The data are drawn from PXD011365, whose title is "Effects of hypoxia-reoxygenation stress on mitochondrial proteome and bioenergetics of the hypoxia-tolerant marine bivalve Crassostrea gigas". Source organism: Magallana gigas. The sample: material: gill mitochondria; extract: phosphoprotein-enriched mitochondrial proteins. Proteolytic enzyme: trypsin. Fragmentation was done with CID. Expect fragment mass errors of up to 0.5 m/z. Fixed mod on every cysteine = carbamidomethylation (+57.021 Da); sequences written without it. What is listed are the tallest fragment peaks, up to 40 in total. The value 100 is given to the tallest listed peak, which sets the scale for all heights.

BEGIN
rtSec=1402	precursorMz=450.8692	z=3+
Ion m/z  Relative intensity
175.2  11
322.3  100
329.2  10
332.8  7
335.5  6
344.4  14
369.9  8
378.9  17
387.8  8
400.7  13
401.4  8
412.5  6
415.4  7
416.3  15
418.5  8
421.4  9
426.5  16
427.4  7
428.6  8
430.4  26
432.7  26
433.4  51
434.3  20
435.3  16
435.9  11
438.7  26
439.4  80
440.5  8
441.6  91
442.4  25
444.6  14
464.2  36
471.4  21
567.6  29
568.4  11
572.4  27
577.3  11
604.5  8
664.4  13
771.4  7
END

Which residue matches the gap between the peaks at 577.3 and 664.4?
Peak-to-peak difference 87.1; matches serine (S), residue mass 87.0.

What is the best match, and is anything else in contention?
  DDKEAQSICER: 0.99

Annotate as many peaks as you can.
* 175.2 = y1
* 464.2 = y3
* 577.3 = y4
* 664.4 = y5
* 332.8 = y5^2
* 432.7 = y7^2
* 344.4 = b6^2
* 444.6 = b8^2
* 378.9 = b7-H2O^2

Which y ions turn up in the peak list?
y1, y3, y4, y5 and y7.

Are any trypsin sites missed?
1 in total, after K3.